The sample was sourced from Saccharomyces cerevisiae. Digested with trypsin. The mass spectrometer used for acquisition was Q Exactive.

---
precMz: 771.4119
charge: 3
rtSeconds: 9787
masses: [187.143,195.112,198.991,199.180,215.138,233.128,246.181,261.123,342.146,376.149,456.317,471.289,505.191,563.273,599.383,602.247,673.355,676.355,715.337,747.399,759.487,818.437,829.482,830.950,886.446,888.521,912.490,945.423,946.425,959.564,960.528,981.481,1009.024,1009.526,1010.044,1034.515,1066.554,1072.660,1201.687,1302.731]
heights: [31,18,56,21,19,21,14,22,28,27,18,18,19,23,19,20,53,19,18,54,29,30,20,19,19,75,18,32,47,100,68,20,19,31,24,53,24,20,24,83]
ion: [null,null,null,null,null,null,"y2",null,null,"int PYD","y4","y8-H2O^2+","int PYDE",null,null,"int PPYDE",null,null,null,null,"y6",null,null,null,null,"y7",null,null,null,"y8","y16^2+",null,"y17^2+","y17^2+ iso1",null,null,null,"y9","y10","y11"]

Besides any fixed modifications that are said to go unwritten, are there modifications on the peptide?
Yes, this peptide has cyclisation to pyroglutamate on the N-terminus.

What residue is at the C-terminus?
K (lysine).

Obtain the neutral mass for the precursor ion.
Neutral mass: 2311.214 Da; formula: (m/z − 1.00728) × 3.

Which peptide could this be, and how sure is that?
(-17.03)-QLAPPYDEITELAEFRPLVK (99%)